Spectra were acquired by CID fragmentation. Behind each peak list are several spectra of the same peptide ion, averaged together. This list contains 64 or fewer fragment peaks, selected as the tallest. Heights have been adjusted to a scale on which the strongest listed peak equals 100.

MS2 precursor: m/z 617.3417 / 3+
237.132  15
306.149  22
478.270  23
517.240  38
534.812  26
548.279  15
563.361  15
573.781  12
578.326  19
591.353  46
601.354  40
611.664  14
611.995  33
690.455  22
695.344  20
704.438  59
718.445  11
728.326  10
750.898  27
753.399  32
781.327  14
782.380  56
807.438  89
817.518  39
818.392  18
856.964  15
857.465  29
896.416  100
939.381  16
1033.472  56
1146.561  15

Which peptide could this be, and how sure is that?
1. HVLQLLLHNSFLEMR | 99%

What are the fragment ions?
y4	548.279
y5	695.344
y6	782.380
y7	896.416
y8	1033.472
y8^2	517.240
y9	1146.561
y9^2	573.781
y12^2	750.898
y13^2	807.438
y14^2	856.964
b2	237.132
b4	478.270
b5	591.353
b6	704.438
b7	817.518
b9^2	534.812
b10^2	578.326
a5	563.361
prec-NH3^3	611.664
y14^2 isotope	857.465

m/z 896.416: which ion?
At m/z 896.416 the ion is y7, which denotes the last 7 residues (NSFLEMR), charge 1+.

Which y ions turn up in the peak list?
y4, y5, y6, y7, y8, y9, y12, y13 and y14.

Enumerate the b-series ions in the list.
b2, b4, b5, b6, b7, b9 and b10.

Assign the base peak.
The signal at m/z 896.416 is annotated y7: the last 7 residues (NSFLEMR), charge 1+.